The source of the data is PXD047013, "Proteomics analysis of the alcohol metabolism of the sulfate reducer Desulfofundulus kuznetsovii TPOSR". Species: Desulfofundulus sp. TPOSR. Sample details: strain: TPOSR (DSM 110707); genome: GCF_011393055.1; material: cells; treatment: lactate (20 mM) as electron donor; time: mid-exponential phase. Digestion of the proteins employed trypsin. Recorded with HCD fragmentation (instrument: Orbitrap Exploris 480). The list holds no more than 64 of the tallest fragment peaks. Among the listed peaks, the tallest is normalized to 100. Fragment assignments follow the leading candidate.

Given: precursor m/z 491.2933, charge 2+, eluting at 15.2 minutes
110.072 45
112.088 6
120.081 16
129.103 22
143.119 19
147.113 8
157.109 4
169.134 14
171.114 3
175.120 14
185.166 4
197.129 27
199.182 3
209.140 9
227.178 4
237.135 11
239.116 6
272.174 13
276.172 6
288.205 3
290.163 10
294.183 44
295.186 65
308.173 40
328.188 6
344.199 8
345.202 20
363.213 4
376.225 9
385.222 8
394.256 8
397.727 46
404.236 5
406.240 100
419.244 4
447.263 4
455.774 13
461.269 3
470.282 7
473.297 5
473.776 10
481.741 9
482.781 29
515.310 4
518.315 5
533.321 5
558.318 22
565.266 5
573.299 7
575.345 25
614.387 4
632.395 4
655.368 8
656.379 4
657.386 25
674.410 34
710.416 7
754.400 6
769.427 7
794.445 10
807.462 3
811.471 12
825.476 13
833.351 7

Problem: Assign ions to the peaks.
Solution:
* 175.120 = y1 +R
* 272.174 = y2 +P
* 575.345 = y4 +FR
* 674.410 = y5 +V
* 811.471 = y6 +H
* 406.240 = y6++
* 455.774 = y7++ +V
* 171.114 = b2 +AV
* 308.173 = b3 +H
* 710.416 = b6 +VFR
* 807.462 = b7 +P
* 404.236 = b7++
* 157.109 = y1-H2O
* 558.318 = y4-NH3
* 657.386 = y5-NH3
* 794.445 = y6-NH3
* 397.727 = y6-NH3++
* 447.263 = y7-NH3++
* 290.163 = b3-H2O
* 143.119 = a2
* 482.781 = precursor-NH3++
* 209.140 = internal VH-CO
* 237.135 = internal VH
* 110.072 = imm H
* 112.088 = imm R-NH3
* 120.081 = imm F

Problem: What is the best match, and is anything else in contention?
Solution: AVHVFRPR (prob. 0.99)

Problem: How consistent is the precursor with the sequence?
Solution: The error is +5.3 ppm, given a calculated m/z of 491.2907.

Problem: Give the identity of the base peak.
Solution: The peak at m/z 406.240 is assigned to y6++, which represents the last 6 residues (HVFRPR), charge 2+.

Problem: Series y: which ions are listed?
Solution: y1, y2, y4, y5, y6 and y7.